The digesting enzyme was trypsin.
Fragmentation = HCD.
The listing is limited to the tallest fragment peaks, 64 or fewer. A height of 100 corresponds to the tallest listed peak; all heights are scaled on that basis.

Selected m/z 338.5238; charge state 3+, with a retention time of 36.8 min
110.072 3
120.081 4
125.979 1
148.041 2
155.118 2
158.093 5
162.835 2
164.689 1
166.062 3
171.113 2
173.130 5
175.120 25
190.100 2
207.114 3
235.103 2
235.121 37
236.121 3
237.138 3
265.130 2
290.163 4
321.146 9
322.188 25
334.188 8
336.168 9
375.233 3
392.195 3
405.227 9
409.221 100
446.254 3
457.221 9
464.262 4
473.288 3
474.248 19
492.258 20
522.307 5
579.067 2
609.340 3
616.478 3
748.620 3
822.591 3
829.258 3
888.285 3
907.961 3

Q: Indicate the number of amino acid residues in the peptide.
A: 9 amino acid residues.

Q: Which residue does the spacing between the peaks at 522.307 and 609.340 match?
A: The gap equals 87.033 and corresponds to serine (S), which has a residue mass of 87.032.

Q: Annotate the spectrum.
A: 175.120 [y(1) +R], 322.188 [y(2) +F], 409.221 [y(3) +S], 522.307 [y(4) +L], 609.340 [y(5) +S], 235.121 [b(2) +PH], 334.188 [b(3) +V], 405.227 [b(4) +A], 492.258 [b(5) +S], 158.093 [y(1)-NH3], 392.195 [y(3)-NH3], 474.248 [b(5)-H2O], 464.262 [a(5)], 171.113 [internal-VA], 237.138 [internal-HV], 110.072 [imm. H], 120.081 [imm. F]

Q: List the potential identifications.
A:
- PHVASLSFR (prob. 0.99)

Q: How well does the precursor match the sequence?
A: The calculated m/z comes out at 338.5224, for an error of +4.1 ppm.

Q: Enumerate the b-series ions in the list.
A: b2, b3, b4 and b5.